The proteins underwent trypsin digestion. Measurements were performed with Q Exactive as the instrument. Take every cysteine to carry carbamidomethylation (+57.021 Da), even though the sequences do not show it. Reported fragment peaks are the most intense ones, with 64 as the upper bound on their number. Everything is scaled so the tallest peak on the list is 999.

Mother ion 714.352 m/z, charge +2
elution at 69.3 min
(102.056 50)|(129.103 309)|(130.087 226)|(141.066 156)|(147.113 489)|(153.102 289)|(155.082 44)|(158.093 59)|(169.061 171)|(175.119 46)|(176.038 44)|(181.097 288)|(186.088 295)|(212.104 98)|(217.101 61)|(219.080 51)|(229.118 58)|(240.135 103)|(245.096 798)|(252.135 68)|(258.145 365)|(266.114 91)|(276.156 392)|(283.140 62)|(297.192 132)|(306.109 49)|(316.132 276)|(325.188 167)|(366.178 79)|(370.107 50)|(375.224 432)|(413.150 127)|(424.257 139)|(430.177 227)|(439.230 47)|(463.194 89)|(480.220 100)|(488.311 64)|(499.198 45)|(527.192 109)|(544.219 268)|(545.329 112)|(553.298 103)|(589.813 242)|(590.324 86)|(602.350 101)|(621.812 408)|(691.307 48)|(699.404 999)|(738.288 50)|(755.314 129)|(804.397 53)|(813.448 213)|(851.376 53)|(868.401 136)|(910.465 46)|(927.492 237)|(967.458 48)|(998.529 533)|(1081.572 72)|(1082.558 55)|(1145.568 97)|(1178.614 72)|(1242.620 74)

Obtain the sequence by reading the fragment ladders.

Neutral mass 1426.689 Da (precursor m/z 714.352, 2+).

y ladder from the C-terminus, baseline water + proton = 19.018:
y1 147.113: +128.095 = K
y2 276.156: +129.043 = E
y3 375.224: +99.068 = V
y4 488.311: +113.087 = L/I
y5 545.329: +57.018 = G
y6 602.350: +57.021 = G
y7 699.404: +97.054 = P
y8 813.448: +114.044 = N
y9 927.492: +114.044 = N
y10 998.529: +71.037 = A
y11 1145.568: +147.039 = M(+15.99)
y12 1242.620: +97.052 = P
The whole peptide (MH+) lies 185.08 above the last y ion, matching possibly A + N, or G + Q (order not shown)

Starting from a proton (1.007), the b series reads from the N-terminus:
b2 186.088: +185.081 = possibly A + N, or G + Q (order not shown)
b3 283.140: +97.052 = P
b4 430.177: +147.037 = M(+15.99)

That gives [gap 185.081]PM[Oxidation]ANNPGGLVEK; these steps do not settle the rest. Leu and Ile weigh the same, so both are written L.

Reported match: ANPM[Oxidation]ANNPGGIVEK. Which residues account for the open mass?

Gap 185.081 -> AN (185.080)
Its calculated mass is 1426.687 Da, and the precursor gives 1426.689.

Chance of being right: 99%
Assigned peaks:
m/z 102.056: imm(E)
m/z 129.103: y1-H2O
m/z 130.087: y1-NH3
m/z 147.113: y1
m/z 155.082: internal PG
m/z 158.093: a2
m/z 169.061: b2-NH3
m/z 186.088: b2
m/z 212.104: internal NP
m/z 217.101: internal PM[Oxidation]-CO
m/z 219.080: internal M[Oxidation]A
m/z 229.118: internal VE
m/z 245.096: internal PM[Oxidation]
m/z 258.145: y2-H2O
m/z 266.114: b3-NH3
m/z 276.156: y2
m/z 283.140: b3
m/z 316.132: internal PM[Oxidation]A
m/z 325.188: internal PGGI
m/z 366.178: b4-CH4SO
m/z 375.224: y3
m/z 413.150: b4-NH3
m/z 424.257: internal PGGIV
m/z 430.177: b4
m/z 488.311: y4
m/z 544.219: internal PM[Oxidation]ANN
m/z 545.329: y5
m/z 553.298: internal PGGIVE
m/z 589.813: y12-CH4SO^2
m/z 602.350: y6
m/z 621.812: y12^2
m/z 699.404: y7
m/z 813.448: y8
m/z 910.465: y9-NH3
m/z 927.492: y9
m/z 998.529: y10
m/z 1081.572: y11-CH4SO
m/z 1145.568: y11
m/z 1178.614: y12-CH4SO
m/z 1242.620: y12